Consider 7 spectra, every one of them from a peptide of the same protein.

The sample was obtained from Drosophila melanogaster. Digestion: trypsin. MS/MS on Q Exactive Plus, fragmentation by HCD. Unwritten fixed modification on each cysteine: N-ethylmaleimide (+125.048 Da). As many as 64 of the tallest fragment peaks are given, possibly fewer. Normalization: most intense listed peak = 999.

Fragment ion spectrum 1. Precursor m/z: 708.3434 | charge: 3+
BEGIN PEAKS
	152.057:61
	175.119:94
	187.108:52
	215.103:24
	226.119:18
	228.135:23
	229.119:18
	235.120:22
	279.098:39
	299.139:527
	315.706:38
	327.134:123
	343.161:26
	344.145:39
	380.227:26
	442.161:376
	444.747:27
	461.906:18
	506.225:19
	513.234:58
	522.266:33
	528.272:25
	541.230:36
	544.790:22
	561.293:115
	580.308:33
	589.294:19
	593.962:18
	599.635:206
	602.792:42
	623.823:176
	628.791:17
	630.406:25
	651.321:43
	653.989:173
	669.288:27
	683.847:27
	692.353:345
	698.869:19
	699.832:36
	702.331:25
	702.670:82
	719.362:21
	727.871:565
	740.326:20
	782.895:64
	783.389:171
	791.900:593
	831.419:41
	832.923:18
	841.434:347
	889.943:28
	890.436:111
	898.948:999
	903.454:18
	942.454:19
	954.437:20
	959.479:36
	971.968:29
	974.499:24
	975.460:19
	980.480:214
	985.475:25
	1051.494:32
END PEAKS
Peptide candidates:
1. YYDVQAHSAAEEESVLRR (prob. 0.99)
Identified fragments: [(175.119, "y1"), (630.406, "y5"), (315.706, "y5 2+"), (380.227, "y6 2+"), (444.747, "y7 2+"), (544.790, "y9 2+"), (580.308, "y10 2+"), (623.823, "y11 2+"), (692.353, "y12 2+"), (727.871, "y13 2+"), (791.900, "y14 2+"), (841.434, "y15 2+"), (561.293, "y15 3+"), (898.948, "y16 2+"), (599.635, "y16 3+"), (980.480, "y17 2+"), (653.989, "y17 3+"), (327.134, "b2"), (442.161, "b3"), (541.230, "b4"), (669.288, "b5"), (740.326, "b6"), (719.362, "y13-NH3 2+"), (782.895, "y14-H2O 2+"), (783.389, "y14-NH3 2+"), (832.923, "y15-NH3 2+"), (889.943, "y16-H2O 2+"), (890.436, "y16-NH3 2+"), (971.968, "y17-NH3 2+"), (299.139, "a2"), (513.234, "a4"), (702.670, "parent-NH3 3+"), (187.108, "internal-SV"), (215.103, "internal-DV"), (228.135, "internal-VQ"), (279.098, "internal-YD"), (343.161, "internal-DVQ"), (506.225, "internal-YDVQ")]

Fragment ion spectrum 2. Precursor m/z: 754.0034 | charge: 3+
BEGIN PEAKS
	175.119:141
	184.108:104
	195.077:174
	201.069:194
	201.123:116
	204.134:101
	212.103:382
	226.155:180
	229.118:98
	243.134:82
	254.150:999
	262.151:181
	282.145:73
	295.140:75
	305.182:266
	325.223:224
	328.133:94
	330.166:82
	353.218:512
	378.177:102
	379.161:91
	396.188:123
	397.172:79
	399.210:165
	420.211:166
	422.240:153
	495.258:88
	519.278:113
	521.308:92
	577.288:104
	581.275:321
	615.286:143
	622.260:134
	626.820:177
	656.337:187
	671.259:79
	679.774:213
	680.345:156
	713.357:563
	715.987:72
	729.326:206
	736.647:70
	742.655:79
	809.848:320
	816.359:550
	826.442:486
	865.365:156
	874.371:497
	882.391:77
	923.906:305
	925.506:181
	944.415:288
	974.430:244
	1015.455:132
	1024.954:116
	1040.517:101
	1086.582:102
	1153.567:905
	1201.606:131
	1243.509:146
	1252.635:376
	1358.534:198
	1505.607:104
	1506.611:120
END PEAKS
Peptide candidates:
1. NPTTVELFDCAQSNSEHSR (prob. 0.99)
Identified fragments: [(175.119, "y1"), (262.151, "y2"), (399.210, "y3"), (615.286, "y5"), (729.326, "y6"), (816.359, "y7"), (944.415, "y8"), (1015.455, "y9"), (1243.509, "y10"), (622.260, "y10 2+"), (1358.534, "y11"), (679.774, "y11 2+"), (1505.607, "y12"), (809.848, "y13 2+"), (874.371, "y14 2+"), (923.906, "y15 2+"), (974.430, "y16 2+"), (1024.954, "y17 2+"), (715.987, "y18 3+"), (212.103, "b2"), (671.259, "y11-NH3 2+"), (865.365, "y14-H2O 2+"), (195.077, "b2-NH3"), (295.140, "b3-H2O"), (396.188, "b4-H2O"), (397.172, "b4-NH3"), (495.258, "b5-H2O"), (184.108, "a2"), (201.123, "internal-TV"), (229.118, "internal-VE"), (243.134, "internal-EL"), (330.166, "internal-TVE"), (1506.611, "y12 13C")]

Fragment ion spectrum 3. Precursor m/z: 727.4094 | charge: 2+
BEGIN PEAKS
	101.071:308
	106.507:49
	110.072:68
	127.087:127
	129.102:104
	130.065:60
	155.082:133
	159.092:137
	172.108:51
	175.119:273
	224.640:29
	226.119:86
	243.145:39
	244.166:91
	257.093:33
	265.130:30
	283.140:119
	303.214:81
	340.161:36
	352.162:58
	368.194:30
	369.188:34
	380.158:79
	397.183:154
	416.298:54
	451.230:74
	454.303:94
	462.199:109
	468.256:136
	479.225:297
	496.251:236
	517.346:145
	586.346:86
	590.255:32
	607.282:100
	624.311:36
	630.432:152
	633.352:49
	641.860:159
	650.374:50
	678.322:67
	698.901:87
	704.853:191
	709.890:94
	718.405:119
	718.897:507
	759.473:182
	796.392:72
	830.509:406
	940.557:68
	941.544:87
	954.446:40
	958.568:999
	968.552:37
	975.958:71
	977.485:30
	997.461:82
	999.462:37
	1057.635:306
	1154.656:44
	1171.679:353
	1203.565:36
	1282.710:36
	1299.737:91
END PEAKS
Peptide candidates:
1. GPQNVQAELTLKR (prob. 0.99)
Identified fragments: [(175.119, "y1"), (303.214, "y2"), (416.298, "y3"), (517.346, "y4"), (630.432, "y5"), (759.473, "y6"), (830.509, "y7"), (958.568, "y8"), (1057.635, "y9"), (1171.679, "y10"), (586.346, "y10 2+"), (1299.737, "y11"), (650.374, "y11 2+"), (698.901, "y12 2+"), (155.082, "b2"), (283.140, "b3"), (397.183, "b4"), (496.251, "b5"), (624.311, "b6"), (940.557, "y8-H2O"), (941.544, "y8-NH3"), (1154.656, "y10-NH3"), (1282.710, "y11-NH3"), (641.860, "y11-NH3 2+"), (265.130, "b3-H2O"), (380.158, "b4-NH3"), (479.225, "b5-NH3"), (607.282, "b6-NH3"), (678.322, "b7-NH3"), (127.087, "a2"), (369.188, "a4"), (468.256, "a5"), (718.405, "parent-H2O 2+"), (718.897, "parent-NH3 2+"), (226.119, "internal-PQ"), (340.161, "internal-PQN"), (101.071, "imm(Q)")]

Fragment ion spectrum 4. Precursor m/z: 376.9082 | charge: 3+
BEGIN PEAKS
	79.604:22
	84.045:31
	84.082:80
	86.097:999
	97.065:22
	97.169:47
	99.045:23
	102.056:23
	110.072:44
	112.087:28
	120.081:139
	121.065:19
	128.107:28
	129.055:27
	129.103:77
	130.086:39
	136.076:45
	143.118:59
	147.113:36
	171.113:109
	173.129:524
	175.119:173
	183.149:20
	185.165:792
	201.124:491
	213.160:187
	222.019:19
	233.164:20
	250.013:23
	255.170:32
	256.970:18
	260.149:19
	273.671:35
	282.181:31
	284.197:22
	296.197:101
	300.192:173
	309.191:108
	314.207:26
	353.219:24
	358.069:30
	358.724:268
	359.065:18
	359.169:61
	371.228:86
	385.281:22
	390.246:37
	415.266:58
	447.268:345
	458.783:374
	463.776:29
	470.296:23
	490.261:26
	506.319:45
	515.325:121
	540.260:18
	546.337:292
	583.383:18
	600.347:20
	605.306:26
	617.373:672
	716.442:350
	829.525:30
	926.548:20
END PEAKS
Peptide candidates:
1. VLSLVAVGSKR (prob. 0.99)
Identified fragments: [(175.119, "y1"), (390.246, "y3"), (447.268, "y4"), (546.337, "y5"), (273.671, "y5 2+"), (617.373, "y6"), (309.191, "y6 2+"), (716.442, "y7"), (358.724, "y7 2+"), (829.525, "y8"), (415.266, "y8 2+"), (458.783, "y9 2+"), (515.325, "y10 2+"), (213.160, "b2"), (300.192, "b3"), (583.383, "b6"), (600.347, "y6-NH3"), (506.319, "y10-H2O 2+"), (282.181, "b3-H2O"), (185.165, "a2"), (143.118, "internal-VA-CO"), (171.113, "internal-VA"), (173.129, "internal-LS-CO"), (201.124, "internal-LS"), (284.197, "internal-LVA"), (296.197, "internal-LSL-H2O"), (314.207, "internal-LSL"), (371.228, "internal-SLVA"), (84.082, "imm(K-NH3)"), (86.097, "imm(L/I)"), (112.087, "imm(R-NH3)")]

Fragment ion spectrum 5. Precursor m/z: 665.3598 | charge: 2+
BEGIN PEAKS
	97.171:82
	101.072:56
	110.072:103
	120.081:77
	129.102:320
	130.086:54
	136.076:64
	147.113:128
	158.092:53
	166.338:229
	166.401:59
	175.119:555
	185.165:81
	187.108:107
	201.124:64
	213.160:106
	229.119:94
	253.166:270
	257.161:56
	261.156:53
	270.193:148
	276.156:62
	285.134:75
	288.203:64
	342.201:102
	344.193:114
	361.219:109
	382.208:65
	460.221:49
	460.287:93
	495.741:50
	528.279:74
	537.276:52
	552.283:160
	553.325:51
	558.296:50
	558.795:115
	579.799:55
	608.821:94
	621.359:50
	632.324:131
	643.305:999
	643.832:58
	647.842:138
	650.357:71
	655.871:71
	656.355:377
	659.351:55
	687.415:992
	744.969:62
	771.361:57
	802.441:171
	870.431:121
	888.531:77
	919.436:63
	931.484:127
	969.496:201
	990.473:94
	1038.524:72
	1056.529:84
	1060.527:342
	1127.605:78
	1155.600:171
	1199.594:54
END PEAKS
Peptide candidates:
1. LREEDGAVVSVR (prob. 0.99)
Identified fragments: [(175.119, "y1"), (361.219, "y3"), (460.287, "y4"), (687.415, "y7"), (802.441, "y8"), (931.484, "y9"), (1060.527, "y10"), (608.821, "y11 2+"), (270.193, "b2"), (528.279, "b4"), (643.305, "b5"), (771.361, "b7"), (870.431, "b8"), (969.496, "b9"), (1056.529, "b10"), (1155.600, "b11"), (158.092, "y1-NH3"), (257.161, "y2-NH3"), (344.193, "y3-NH3"), (1199.594, "y11-NH3"), (253.166, "b2-NH3"), (382.208, "b3-NH3"), (1038.524, "b10-H2O"), (1127.605, "a11"), (656.355, "parent-H2O 2+"), (187.108, "internal-VS")]

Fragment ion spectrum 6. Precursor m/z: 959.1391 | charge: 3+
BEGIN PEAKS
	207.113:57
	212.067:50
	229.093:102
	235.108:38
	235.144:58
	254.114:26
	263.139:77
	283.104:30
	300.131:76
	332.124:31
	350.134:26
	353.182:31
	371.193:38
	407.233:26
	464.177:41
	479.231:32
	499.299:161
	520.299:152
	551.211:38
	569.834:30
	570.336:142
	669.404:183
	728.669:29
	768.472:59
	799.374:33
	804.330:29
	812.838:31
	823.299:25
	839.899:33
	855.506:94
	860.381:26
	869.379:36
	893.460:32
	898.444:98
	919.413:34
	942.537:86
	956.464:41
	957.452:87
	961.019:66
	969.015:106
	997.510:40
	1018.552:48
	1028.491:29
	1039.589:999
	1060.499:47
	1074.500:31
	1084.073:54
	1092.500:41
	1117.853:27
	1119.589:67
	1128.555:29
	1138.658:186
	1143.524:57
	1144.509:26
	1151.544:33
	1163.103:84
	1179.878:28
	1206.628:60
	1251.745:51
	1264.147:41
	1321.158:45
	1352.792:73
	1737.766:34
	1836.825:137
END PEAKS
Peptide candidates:
1. FSDNSSAMVGFDHQTIVPSSVVAPGAVR (prob. 0.99)
Identified fragments: [(499.299, "y5"), (570.336, "y6"), (669.404, "y7"), (768.472, "y8"), (855.506, "y9"), (942.537, "y10"), (1039.589, "y11"), (520.299, "y11 2+"), (1138.658, "y12"), (569.834, "y12 2+"), (1251.745, "y13"), (1352.792, "y14"), (969.015, "y19 2+"), (1018.552, "y20 2+"), (1084.073, "y21 2+"), (1119.589, "y22 2+"), (1163.103, "y23 2+"), (1206.628, "y24 2+"), (1321.158, "y26 2+"), (235.108, "b2"), (350.134, "b3"), (464.177, "b4"), (551.211, "b5"), (812.838, "b15 2+"), (1737.766, "b16"), (869.379, "b16 2+"), (1836.825, "b17"), (332.124, "b3-H2O"), (823.299, "b8-NH3"), (804.330, "b15-NH3 2+"), (860.381, "b16-H2O 2+"), (207.113, "a2"), (371.193, "internal-VPSS")]

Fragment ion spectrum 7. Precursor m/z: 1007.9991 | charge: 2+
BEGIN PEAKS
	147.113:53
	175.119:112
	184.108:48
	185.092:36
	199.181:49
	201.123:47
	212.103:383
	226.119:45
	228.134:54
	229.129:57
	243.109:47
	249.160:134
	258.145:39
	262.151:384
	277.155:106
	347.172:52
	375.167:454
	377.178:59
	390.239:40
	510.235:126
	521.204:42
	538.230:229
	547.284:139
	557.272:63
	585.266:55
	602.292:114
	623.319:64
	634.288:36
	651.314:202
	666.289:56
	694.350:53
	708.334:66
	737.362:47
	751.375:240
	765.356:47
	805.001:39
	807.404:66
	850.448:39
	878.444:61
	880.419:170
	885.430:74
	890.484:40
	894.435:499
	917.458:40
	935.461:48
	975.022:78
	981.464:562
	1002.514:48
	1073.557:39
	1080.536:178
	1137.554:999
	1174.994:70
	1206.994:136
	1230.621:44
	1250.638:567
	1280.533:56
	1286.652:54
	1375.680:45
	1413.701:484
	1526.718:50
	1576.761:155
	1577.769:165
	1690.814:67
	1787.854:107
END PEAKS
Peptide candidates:
1. AGVPNYYLGVTEGFGLDSR (prob. 0.99)
Identified fragments: [(175.119, "y1"), (262.151, "y2"), (377.178, "y3"), (547.284, "y5"), (694.350, "y6"), (751.375, "y7"), (880.419, "y8"), (981.464, "y9"), (1080.536, "y10"), (1137.554, "y11"), (1250.638, "y12"), (1413.701, "y13"), (1576.761, "y14"), (1690.814, "y15"), (1787.854, "y16"), (894.435, "y16 2+"), (228.134, "b3"), (602.292, "b6"), (765.356, "b7"), (878.444, "b8"), (935.461, "b9"), (885.430, "y16-H2O 2+"), (585.266, "b6-NH3"), (917.458, "b9-H2O"), (737.362, "a7"), (850.448, "a8"), (184.108, "internal-PN-CO"), (201.123, "internal-VT"), (212.103, "internal-PN"), (249.160, "internal-YL-CO"), (258.145, "internal-GVT"), (277.155, "internal-YL"), (375.167, "internal-PNY"), (538.230, "internal-PNYY"), (651.314, "internal-PNYYL"), (708.334, "internal-PNYYLG"), (1577.769, "y14 13C")]

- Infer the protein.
  Phosphoribosylformylglycinamidine synthase (Pfas, P35421).

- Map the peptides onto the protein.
  YYDVQAHSAAEEESVLRR (6-23), LREEDGAVVSVR (24-35), NPTTVELFDCAQSNSEHSR (218-236), FSDNSSAMVGFDHQTIVPSSVVAPGAVR (274-301), VLSLVAVGSKR (676-686), AGVPNYYLGVTEGFGLDSR (994-1012), GPQNVQAELTLKR (1068-1080).

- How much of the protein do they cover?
  Together they cover 120 out of 1354 residues (9%).